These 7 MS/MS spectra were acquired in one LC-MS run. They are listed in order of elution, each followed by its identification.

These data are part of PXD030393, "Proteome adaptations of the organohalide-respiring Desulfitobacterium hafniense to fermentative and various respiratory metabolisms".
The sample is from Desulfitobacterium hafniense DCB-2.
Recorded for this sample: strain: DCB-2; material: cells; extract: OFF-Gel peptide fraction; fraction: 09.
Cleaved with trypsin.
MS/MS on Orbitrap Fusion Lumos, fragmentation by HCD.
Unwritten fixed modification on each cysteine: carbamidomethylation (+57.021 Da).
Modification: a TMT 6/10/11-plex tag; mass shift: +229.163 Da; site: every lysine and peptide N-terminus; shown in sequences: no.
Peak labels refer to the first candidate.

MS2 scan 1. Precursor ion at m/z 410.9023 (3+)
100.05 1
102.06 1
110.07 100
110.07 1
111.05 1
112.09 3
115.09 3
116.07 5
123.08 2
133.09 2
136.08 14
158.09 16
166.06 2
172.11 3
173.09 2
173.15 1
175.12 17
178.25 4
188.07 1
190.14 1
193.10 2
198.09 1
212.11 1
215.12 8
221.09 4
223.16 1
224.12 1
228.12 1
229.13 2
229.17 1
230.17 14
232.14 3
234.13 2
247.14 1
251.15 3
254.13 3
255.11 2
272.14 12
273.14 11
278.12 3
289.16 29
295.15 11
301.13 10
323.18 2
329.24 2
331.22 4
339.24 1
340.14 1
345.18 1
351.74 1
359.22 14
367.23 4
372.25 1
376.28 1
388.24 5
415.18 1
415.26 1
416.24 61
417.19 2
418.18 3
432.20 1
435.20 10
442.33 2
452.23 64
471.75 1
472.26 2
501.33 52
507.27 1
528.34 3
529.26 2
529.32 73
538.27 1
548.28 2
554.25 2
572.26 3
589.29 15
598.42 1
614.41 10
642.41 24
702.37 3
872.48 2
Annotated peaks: immonium E at 102.06 | immonium H at 110.07 | immonium R-NH3 at 112.09 | immonium Y at 136.08 | y1-NH3 at 158.09 | y1 at 175.12 | internal-YG-CO at 193.10 | y2-NH3 at 215.12 | internal-YG at 221.09 | internal-LH-CO at 223.16 | intact tag at 230.17 | y2 at 232.14 | internal-LH at 251.15 | y3-NH3 at 272.14 | internal-HY-CO at 273.14 | internal-YGG at 278.12 | y3 at 289.16 | y5²⁺ at 295.15 | internal-HY at 301.13 | a1 at 331.22 | b1 at 359.22 | a2 at 388.24 | internal-HYGG at 415.18 | b2 at 416.24 | y4-NH3 at 435.20 | y4 at 452.23 | a3 at 501.33 | b3 at 529.32 | y5-NH3 at 572.26 | y5 at 589.29 | a4 at 614.41 | b4 at 642.41 | y6 at 702.37 | y8 at 872.48
Match: EGLLHYGGR
ID confidence: very strong, 99%
Close rivals: n/a
Observed mass: 1229.685 Da
Order not fixed by the main ion series: none

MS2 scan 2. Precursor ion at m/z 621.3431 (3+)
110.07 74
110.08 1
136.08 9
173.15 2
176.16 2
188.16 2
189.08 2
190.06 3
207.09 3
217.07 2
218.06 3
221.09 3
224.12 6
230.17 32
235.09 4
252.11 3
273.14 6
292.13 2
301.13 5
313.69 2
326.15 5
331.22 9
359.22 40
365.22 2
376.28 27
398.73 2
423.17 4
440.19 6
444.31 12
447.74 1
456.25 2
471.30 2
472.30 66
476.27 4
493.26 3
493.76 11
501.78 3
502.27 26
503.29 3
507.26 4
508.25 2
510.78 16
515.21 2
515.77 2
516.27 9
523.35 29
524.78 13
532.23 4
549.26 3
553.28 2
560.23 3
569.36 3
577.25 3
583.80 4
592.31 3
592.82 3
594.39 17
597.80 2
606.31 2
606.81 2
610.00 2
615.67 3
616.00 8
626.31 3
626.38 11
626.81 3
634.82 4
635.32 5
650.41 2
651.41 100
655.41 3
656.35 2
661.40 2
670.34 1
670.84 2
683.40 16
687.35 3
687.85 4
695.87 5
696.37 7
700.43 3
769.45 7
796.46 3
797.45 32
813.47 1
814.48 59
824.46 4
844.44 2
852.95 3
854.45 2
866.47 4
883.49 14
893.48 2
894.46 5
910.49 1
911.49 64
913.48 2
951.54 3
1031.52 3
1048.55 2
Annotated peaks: immonium H at 110.07 | immonium Y at 136.08 | internal-YG at 221.09 | internal-NH-CO at 224.12 | intact tag at 230.17 | internal-NH at 252.11 | internal-HY-CO at 273.14 | internal-YGA at 292.13 | internal-HY at 301.13 | internal-PGGN at 326.15 | a1 at 331.22 | b1 at 359.22 | y1 at 376.28 | internal-PGGNN at 440.19 | a2 at 444.31 | b2 at 472.30 | y6²⁺ at 476.27 | b8-H2O²⁺ at 515.77 | b8-NH3²⁺ at 516.27 | y2 at 523.35 | b8²⁺ at 524.78 | b3 at 569.36 | internal-PGGNNH at 577.25 | y3 at 594.39 | b9-NH3²⁺ at 597.80 | b9²⁺ at 606.31 | b9²⁺ iso1 at 606.81 | p-NH3³⁺ at 615.67 | b10-NH3²⁺ at 626.31 | b4 at 626.38 | b10-NH3²⁺ iso1 at 626.81 | b10²⁺ at 634.82 | b10²⁺ iso1 at 635.32 | y4 at 651.41 | a5 at 655.41 | b11²⁺ at 670.34 | b11²⁺ iso1 at 670.84 | b5 at 683.40 | y11-NH3²⁺ at 687.35 | y11-NH3²⁺ iso1 at 687.85 | y11²⁺ at 695.87 | y11²⁺ iso1 at 696.37 | a6 at 769.45 | b6 at 797.45 | y5 at 814.48 | a7 at 883.49 | b7-H2O at 893.48 | b7-NH3 at 894.46 | b7 at 911.49 | y6 at 951.54 | b8-NH3 at 1031.52 | b8 at 1048.55
Match: ELPGGNNHYGAFK
ID confidence: very strong, 99%
Close rivals: n/a
Observed mass: 1861.007 Da
Order not fixed by the main ion series: none

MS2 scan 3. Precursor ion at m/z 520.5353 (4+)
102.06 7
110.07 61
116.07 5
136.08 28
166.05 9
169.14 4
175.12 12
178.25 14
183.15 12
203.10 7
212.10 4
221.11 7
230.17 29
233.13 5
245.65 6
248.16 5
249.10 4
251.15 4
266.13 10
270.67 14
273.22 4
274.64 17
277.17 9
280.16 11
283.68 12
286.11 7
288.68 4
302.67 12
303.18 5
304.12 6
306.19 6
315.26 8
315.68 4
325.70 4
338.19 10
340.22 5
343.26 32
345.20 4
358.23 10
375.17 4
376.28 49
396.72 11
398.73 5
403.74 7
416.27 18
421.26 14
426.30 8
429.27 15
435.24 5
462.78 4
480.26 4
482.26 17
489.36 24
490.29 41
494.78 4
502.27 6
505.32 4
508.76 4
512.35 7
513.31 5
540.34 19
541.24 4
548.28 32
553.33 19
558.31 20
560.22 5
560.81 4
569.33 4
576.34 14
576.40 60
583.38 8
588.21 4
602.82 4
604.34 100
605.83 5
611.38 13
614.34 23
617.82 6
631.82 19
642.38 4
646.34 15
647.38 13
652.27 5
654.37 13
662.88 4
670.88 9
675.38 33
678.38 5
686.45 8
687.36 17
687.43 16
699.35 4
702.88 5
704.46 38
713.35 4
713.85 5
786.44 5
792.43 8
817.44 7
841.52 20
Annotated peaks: immonium H at 110.07 | intact tag at 230.17 | internal-HQ at 266.13 | internal-SDT-H2O at 286.11 | internal-SDT at 304.12 | a1 at 315.26 | b1 at 343.26 | y1 at 376.28 | y5²⁺ at 421.26 | b2-CH4SO at 426.30 | y6-CH4SO²⁺ at 462.78 | y2 at 489.36 | b2 at 490.29 | y6²⁺ at 494.78 | b3-CH4SO at 540.34 | a3 at 576.34 | y3 at 576.40 | y8²⁺ at 602.82 | b3 at 604.34 | b4-CH4SO at 611.38 | y9-CH4SO²⁺ at 614.34 | y9²⁺ at 646.34 | a4 at 647.38 | y10-CH4SO²⁺ at 670.88 | b4 at 675.38 | y4-H2O at 686.45 | y4-NH3 at 687.43 | y10²⁺ at 702.88 | y4 at 704.46 | y5 at 841.52
Match: LM(ox)NAISDTM(ox)HQSLK
ID confidence: very strong, 99%
Close rivals: n/a
Observed mass: 2078.112 Da
Order not fixed by the main ion series: D7-T8

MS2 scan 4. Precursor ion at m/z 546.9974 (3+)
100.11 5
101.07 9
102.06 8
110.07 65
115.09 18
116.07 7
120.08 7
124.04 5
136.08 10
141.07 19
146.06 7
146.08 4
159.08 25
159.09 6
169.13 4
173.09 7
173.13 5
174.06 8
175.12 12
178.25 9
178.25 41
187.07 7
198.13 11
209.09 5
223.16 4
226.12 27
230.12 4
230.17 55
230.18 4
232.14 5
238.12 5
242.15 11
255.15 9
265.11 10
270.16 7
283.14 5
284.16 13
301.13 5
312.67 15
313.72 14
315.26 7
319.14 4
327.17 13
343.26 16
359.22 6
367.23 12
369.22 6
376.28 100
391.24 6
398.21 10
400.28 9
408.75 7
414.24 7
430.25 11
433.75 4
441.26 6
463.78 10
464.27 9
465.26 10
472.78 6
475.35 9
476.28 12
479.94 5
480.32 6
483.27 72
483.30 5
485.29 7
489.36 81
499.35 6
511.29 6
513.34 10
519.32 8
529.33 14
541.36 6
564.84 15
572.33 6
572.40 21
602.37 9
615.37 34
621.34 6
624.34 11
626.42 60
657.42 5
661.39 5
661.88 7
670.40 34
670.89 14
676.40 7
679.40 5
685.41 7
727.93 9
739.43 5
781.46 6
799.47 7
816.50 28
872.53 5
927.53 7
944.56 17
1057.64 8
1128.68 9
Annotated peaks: immonium E at 102.06 | immonium H at 110.07 | immonium Y at 136.08 | intact tag at 230.17 | a1 at 315.26 | b1 at 343.26 | y1 at 376.28 | y6²⁺ at 485.29 | y2 at 513.34 | b3 at 541.36 | b4 at 670.40 | y3 at 676.40 | y5 at 872.53
Match: IPTEPPVYHK
ID confidence: very strong, 99%
Close rivals: n/a
Observed mass: 1637.970 Da
Order not fixed by the main ion series: P2-T3, P6-V7

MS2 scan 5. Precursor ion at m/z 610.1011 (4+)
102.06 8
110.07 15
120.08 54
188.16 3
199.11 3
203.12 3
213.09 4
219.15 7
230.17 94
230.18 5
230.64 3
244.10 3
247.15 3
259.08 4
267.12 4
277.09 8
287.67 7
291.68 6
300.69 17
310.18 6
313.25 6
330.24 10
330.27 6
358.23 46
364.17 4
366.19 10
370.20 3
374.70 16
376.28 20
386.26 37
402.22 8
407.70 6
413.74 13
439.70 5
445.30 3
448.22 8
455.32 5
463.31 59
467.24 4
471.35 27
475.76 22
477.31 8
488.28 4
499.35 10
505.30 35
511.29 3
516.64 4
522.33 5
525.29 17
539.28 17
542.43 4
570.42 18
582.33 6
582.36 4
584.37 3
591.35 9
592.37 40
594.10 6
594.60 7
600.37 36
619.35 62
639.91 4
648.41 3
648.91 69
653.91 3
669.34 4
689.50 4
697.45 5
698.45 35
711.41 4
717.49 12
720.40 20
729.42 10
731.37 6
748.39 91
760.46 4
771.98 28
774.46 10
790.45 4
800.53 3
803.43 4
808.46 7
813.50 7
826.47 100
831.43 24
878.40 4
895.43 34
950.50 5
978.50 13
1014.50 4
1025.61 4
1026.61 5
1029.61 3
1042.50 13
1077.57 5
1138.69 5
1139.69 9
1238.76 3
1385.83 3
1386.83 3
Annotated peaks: immonium E at 102.06 | immonium H at 110.07 | immonium F at 120.08 | internal-FV-CO at 219.15 | intact tag at 230.17 | internal-NE at 244.10 | internal-FV at 247.15 | internal-EM(ox)-H2O at 259.08 | internal-EM(ox) at 277.09 | y3-H2O²⁺ at 291.68 | y3²⁺ at 300.69 | a1 at 330.24 | b1 at 358.23 | internal-PEH at 364.17 | y1 at 376.28 | y5²⁺ at 413.74 | y2-H2O at 445.30 | internal-KP at 455.32 | y2 at 463.31 | internal-LK at 471.35 | a2 at 477.31 | b2-NH3 at 488.28 | b2 at 505.30 | internal-VLK at 570.42 | y3-H2O at 582.36 | internal-KPE at 584.37 | a3 at 591.35 | y6²⁺ at 592.37 | p-CH4SO⁴⁺ at 594.10 | y3 at 600.37 | b3 at 619.35 | y7-H2O²⁺ at 639.91 | y7²⁺ at 648.91 | internal-LKPE at 697.45 | y8²⁺ at 698.45 | y4-H2O at 711.41 | internal-FVLK at 717.49 | a4 at 720.40 | y4 at 729.42 | b4-NH3 at 731.37 | b4 at 748.39 | y9²⁺ at 771.98 | y5-H2O at 808.46 | y5 at 826.47 | b5-CH4SO at 831.43 | b5-NH3 at 878.40 | b5 at 895.43 | b6-CH4SO at 978.50 | a6 at 1014.50 | b6 at 1042.50 | b7-CH4SO at 1077.57
Match: QFNEM(ox)FVLKPEHSK
ID confidence: very strong, 99%
Close rivals: n/a
Observed mass: 2436.375 Da
Order not fixed by the main ion series: none

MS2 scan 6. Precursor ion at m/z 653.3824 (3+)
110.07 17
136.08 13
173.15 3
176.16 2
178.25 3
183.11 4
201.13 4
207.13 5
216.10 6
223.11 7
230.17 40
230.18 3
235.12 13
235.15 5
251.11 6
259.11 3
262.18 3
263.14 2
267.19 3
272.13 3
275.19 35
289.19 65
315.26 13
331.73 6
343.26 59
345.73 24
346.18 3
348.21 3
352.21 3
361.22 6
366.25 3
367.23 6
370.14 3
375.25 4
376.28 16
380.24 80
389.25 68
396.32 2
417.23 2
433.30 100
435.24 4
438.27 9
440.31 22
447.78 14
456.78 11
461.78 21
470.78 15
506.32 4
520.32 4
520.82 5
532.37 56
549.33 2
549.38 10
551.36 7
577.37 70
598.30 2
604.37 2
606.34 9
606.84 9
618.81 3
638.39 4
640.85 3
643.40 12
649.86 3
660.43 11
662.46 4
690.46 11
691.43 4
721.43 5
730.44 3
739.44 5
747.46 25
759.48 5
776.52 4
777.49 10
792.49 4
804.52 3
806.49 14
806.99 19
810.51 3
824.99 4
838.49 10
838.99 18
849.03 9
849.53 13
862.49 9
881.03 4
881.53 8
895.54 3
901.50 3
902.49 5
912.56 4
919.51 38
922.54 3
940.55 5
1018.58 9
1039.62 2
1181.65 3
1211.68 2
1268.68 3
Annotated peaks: immonium H at 110.07 | immonium Y at 136.08 | internal-LS-H2O at 183.11 | internal-LS at 201.13 | internal-PH-CO at 207.13 | internal-SQ at 216.10 | internal-SY-CO at 223.11 | intact tag at 230.17 | internal-PH at 235.12 | internal-YV-CO at 235.15 | internal-SY at 251.11 | internal-YV at 263.14 | internal-VGD at 272.13 | b3²⁺ at 289.19 | a1 at 315.26 | b1 at 343.26 | b4²⁺ at 345.73 | internal-PHL at 348.21 | y1 at 376.28 | b5-H2O²⁺ at 380.24 | b5²⁺ at 389.25 | y2 at 433.30 | internal-PHLS at 435.24 | b2 at 440.31 | b6-H2O²⁺ at 461.78 | b6²⁺ at 470.78 | b7²⁺ at 520.32 | b7²⁺ iso1 at 520.82 | y3 at 532.37 | a3 at 549.38 | b3 at 577.37 | internal-PHLSY at 598.30 | b9²⁺ at 606.34 | b9²⁺ iso1 at 606.84 | b10-H2O²⁺ at 640.85 | y4-NH3 at 643.40 | b10²⁺ at 649.86 | y4 at 660.43 | a4 at 662.46 | b4 at 690.46 | y5-NH3 at 730.44 | y5 at 747.46 | b5-H2O at 759.48 | b5 at 777.49 | y6 at 862.49 | y7-H2O at 901.50 | y7-NH3 at 902.49 | a6 at 912.56 | y7 at 919.51 | b6-H2O at 922.54 | b6 at 940.55 | y8 at 1018.58 | b7 at 1039.62 | y9 at 1181.65 | b9 at 1211.68 | y10 at 1268.68
Match: IPHLSYVGDSQVGK
ID confidence: very strong, 99%
Close rivals: n/a
Observed mass: 1957.125 Da
Order not fixed by the main ion series: none

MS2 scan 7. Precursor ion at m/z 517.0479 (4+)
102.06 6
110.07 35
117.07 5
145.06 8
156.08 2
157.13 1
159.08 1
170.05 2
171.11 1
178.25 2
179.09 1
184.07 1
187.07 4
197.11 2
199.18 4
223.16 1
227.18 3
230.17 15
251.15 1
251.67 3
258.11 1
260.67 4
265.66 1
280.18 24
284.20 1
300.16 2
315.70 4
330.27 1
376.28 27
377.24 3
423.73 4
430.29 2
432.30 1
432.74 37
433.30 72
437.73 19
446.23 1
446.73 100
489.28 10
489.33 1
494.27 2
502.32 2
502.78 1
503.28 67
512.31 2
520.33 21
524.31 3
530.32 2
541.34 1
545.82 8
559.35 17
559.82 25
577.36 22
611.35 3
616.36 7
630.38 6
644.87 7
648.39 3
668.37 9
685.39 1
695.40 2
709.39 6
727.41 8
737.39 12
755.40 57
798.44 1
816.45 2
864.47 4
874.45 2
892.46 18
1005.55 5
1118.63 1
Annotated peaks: immonium E at 102.06 | immonium H at 110.07 | internal-SG-CO at 117.07 | internal-SG at 145.06 | internal-GE-CO at 159.08 | internal-LG at 171.11 | internal-GE at 187.07 | internal-LI-CO at 199.18 | internal-HL-CO at 223.16 | internal-LI at 227.18 | intact tag at 230.17 | internal-HL at 251.15 | y3-H2O²⁺ at 251.67 | internal-GEA at 258.11 | y3²⁺ at 260.67 | y4-H2O²⁺ at 280.18 | internal-ILG at 284.20 | internal-LGE at 300.16 | y5-H2O²⁺ at 315.70 | y1 at 376.28 | b1 at 377.24 | y2 at 433.30 | b6-H2O²⁺ at 437.73 | b6²⁺ at 446.73 | b7-H2O²⁺ at 494.27 | y3-H2O at 502.32 | b7²⁺ at 503.28 | y3 at 520.33 | b2 at 524.31 | y4-H2O at 559.35 | b8²⁺ at 559.82 | y4 at 577.36 | b3 at 611.35 | b9²⁺ at 616.36 | y5-H2O at 630.38 | b10²⁺ at 644.87 | y5 at 648.39 | b4 at 668.37 | b11²⁺ at 709.39 | a5 at 727.41 | b5-H2O at 737.39 | b5 at 755.40 | y7-H2O at 816.45 | a6 at 864.47 | b6-H2O at 874.45 | b6 at 892.46 | b7 at 1005.55 | b8 at 1118.63
Match: FFSGSHLILGEAGSGK
ID confidence: very strong, 99%
Close rivals: n/a
Observed mass: 2064.162 Da
Order not fixed by the main ion series: none